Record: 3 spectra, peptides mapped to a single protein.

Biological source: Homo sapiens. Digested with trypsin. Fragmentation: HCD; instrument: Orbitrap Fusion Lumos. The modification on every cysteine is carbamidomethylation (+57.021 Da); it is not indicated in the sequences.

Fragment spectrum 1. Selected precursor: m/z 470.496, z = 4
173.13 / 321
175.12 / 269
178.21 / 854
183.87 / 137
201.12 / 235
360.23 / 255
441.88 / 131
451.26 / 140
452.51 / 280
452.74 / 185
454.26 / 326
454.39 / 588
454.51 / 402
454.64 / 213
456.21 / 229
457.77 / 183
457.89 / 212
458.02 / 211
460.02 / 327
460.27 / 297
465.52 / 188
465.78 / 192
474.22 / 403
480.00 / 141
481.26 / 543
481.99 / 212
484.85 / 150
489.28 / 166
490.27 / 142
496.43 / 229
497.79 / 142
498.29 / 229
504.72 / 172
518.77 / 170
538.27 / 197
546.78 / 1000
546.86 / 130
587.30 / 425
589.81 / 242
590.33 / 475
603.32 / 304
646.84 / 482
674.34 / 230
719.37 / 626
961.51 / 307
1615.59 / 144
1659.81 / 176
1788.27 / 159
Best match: KEESISLMK[GG]ETEGKR [99%]
Ions assigned: 173.13 (internal SI-28); 175.12 (y(1)); 201.12 (internal SI); 360.23 (y(3)); 456.21 (b(4)-18); 474.22 (b(4)); 481.26 (y(7)(2+)); 489.28 (y(4)); 538.27 (y(8)-17(2+)); 546.78 (y(8)(2+)); 587.30 (b(5)); 590.33 (y(5)); 603.32 (y(9)(2+)); 646.84 (y(10)(2+)); 674.34 (b(6)); 719.37 (y(6)); 961.51 (y(7))

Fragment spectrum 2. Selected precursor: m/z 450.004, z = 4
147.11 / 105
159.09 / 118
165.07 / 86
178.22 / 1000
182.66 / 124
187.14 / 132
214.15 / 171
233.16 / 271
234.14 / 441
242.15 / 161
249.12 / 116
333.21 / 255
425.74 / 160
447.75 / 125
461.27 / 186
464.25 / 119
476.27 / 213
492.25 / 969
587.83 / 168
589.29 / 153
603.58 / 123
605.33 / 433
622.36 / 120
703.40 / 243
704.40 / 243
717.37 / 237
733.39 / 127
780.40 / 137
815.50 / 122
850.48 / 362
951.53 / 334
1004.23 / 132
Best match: KYEAIQLTFK[GG]QVSK [99%]
Ions assigned: 147.11 (y(1)); 214.15 (internal IQ-28); 234.14 (y(2)); 242.15 (internal IQ); 249.12 (internal TF); 333.21 (y(3)); 425.74 (y(6)(2+)); 461.27 (y(4)); 464.25 (a(4)); 476.27 (y(7)(2+)); 492.25 (b(4)); 587.83 (y(9)-18(2+)); 605.33 (b(5)); 733.39 (b(6)); 850.48 (y(6)); 951.53 (y(7))

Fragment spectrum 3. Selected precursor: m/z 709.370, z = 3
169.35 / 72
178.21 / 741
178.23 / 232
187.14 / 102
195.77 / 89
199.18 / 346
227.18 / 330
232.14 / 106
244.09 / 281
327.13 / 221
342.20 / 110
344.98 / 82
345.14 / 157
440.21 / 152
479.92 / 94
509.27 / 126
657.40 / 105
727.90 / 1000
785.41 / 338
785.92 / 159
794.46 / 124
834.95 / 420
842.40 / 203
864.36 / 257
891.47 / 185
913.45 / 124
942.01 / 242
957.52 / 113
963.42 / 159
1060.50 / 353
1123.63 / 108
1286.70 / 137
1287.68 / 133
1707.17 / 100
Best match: DQTIVDPFSSK[GG]HNVIVGR [99%]
Ions assigned: 232.14 (y(2)); 244.09 (b(2)); 327.13 (b(3)-18); 345.14 (b(3)); 440.21 (b(4)-18); 657.40 (y(6)); 727.90 (y(12)(2+)); 785.41 (y(13)(2+)); 794.46 (y(7)); 834.95 (y(14)(2+)); 891.47 (y(15)(2+)); 942.01 (y(16)(2+)); 1123.63 (y(9))

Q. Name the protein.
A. Structural maintenance of chromosomes protein 3 (SMC3, Q9UQE7).

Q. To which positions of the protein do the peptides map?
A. DQTIVDPFSSKHNVIVGR (16-33), KEESISLMKETEGKR (172-186), KYEAIQLTFKQVSK (1025-1038).

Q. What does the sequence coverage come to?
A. That is 47 of 1217 residues, so 4%.